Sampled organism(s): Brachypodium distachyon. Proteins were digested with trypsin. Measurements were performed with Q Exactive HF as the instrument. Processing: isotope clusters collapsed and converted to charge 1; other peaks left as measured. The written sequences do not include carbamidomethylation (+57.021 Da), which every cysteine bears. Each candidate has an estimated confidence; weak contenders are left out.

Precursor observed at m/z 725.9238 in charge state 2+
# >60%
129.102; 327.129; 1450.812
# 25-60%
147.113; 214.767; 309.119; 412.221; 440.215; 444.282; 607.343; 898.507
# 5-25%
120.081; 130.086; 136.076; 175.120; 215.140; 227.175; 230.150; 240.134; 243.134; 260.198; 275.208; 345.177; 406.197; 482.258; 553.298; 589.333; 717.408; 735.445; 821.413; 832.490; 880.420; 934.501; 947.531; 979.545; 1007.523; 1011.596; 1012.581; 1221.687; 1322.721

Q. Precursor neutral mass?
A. Applying (m/z − 1.00728) × 2 yields 1449.833 Da.

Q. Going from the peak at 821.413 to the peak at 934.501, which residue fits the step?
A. Between the peaks lies a gap of 113.088, matching leucine or isoleucine (L/I), for which the residue mass is 113.084.

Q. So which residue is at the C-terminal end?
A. K, lysine.

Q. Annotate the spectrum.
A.
y1 +K: 147.113
y2 +K: 275.208
y7: 832.490
y8 +F: 979.545
y10 +EL: 1221.687
y11 +T: 1322.721
b2 +KT: 230.150
b7: 821.413
b8 +L: 934.501
y1-H2O: 129.102
y1-NH3: 130.086
parent-NH3++: 717.408
imm. F: 120.081

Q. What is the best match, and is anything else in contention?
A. KTELFMALIEKK
Confidence: 99%
Competing matches: none

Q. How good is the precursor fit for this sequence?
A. The calculated m/z is 725.9205, so the error is +4.5 ppm.

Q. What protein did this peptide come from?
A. Uncharacterized protein (LOC100823444, I1GYI2), residues 162 to 173.

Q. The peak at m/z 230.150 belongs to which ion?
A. What appears at m/z 230.150 is b2, namely the first 2 residues (KT), charge 1+.

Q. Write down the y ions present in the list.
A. y1, y2, y7, y8, y10 and y11.